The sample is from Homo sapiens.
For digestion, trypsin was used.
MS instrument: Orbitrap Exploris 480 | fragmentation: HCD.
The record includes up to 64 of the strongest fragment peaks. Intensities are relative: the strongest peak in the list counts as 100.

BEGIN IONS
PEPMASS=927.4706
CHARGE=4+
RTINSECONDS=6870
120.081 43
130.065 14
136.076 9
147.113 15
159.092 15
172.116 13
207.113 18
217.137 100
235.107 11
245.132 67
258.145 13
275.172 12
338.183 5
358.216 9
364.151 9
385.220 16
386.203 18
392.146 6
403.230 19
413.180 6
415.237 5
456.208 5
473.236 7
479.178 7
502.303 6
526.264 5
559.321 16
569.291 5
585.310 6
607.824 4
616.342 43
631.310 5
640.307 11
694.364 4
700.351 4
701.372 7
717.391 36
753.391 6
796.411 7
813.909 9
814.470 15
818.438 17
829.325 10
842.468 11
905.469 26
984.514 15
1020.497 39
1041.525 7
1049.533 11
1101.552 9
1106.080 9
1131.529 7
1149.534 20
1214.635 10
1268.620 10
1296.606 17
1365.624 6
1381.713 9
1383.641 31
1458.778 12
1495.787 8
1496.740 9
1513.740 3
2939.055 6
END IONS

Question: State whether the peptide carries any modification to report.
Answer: None.

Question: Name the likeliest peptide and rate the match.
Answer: MIIGSTNIETELRPSNNLNLLSFEDSTTGGVQQK (very strong, 99%)

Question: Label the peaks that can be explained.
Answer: 120.081 (imm. F), 147.113 (y1), 207.113 (internal SF-CO), 217.137 (a2), 235.107 (internal SF), 245.132 (b2), 258.145 (y2-NH3), 275.172 (y2), 358.216 (b3), 364.151 (internal SFE), 385.220 (y3-H2O), 386.203 (y3-NH3), 392.146 (internal FED), 403.230 (y3), 413.180 (internal PSNN), 415.237 (b4), 479.178 (internal SFED), 502.303 (y4), 526.264 (internal PSNNL), 559.321 (y5), 585.310 (b6-H2O), 616.342 (y6), 640.307 (internal PSNNLN), 717.391 (y7), 818.438 (y8), 905.469 (y9), 1020.497 (y10), 1049.533 (b19^2), 1106.080 (b20^2), 1131.529 (y11-H2O), 1149.534 (y11), 1296.606 (y12), 1365.624 (y13-H2O), 1383.641 (y13)

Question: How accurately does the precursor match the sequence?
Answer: Against the calculated m/z of 927.4703, the error is +0.4 ppm.